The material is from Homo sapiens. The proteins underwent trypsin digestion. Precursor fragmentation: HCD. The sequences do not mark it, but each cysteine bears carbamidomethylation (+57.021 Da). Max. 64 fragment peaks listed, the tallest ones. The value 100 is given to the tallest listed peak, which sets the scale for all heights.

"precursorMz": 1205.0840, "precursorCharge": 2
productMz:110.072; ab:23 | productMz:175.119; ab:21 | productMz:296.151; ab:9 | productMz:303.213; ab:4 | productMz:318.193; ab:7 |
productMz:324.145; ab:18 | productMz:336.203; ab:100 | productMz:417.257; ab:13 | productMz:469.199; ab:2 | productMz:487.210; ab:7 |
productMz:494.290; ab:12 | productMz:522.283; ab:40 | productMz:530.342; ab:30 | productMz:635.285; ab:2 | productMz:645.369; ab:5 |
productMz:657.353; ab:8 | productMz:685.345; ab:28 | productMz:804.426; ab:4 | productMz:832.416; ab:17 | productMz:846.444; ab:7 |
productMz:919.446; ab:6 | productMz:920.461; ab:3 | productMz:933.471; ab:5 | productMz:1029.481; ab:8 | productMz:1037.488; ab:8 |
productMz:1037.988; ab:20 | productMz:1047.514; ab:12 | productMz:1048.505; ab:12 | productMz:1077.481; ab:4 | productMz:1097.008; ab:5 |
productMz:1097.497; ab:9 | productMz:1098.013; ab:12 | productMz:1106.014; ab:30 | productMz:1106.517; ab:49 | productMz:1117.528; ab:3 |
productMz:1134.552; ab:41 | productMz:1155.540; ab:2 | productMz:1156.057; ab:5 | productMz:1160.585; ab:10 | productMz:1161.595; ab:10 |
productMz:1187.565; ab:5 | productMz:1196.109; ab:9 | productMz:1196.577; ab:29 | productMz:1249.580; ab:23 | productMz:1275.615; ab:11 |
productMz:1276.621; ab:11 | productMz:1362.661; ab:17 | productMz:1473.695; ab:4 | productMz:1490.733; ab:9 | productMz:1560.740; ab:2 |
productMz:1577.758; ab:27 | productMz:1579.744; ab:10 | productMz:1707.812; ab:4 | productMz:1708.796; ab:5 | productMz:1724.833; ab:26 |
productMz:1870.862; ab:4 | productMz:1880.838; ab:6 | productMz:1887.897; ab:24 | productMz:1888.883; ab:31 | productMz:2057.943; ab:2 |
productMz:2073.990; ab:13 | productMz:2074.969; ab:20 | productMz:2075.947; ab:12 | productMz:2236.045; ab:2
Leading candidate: VVHWYFSQLDSNSSNDINKR
Reliability: firm
PTMs: none
Molecular formula: C106H157N31O34
Bonds covered: 18 of 19
Protein match: SPARC-related modular calcium-binding protein 1 (SMOC1, Q9H4F8)
Taxon: Homo sapiens
Order taken from the database: S14-N15
Annotated peaks: 110.072 immonium H | 175.119 y1 | 296.151 internal-HW-CO | 303.213 y2 | 318.193 b3-H2O | 324.145 internal-HW | 336.203 b3 | 417.257 y3 | 487.210 internal-HWY | 494.290 a4 | 522.283 b4 | 530.342 y4 | 645.369 y5 | 657.353 a5 | 685.345 b5 | 804.426 a6 | 832.416 b6 | 846.444 y7 | 919.446 b7 | 933.471 y8 | 1037.488 y17²⁺ | 1047.514 b8 | 1097.008 y18-H2O²⁺ | 1097.497 y18-NH3²⁺ | 1106.014 y18²⁺ | 1106.517 y18²⁺ 13C | 1117.528 y10-NH3 | 1134.552 y10 | 1155.540 y19²⁺ | 1160.585 b9 | 1161.595 b9 13C | 1196.577 precursor-NH3²⁺ | 1249.580 y11 | 1275.615 b10 | 1276.621 b10 13C | 1362.661 b11 | 1473.695 y13-NH3 | 1490.733 y13 | 1560.740 y14-NH3 | 1577.758 y14 | 1707.812 y15-NH3 | 1724.833 y15 | 1870.862 y16-NH3 | 1887.897 y16 | 2073.990 y17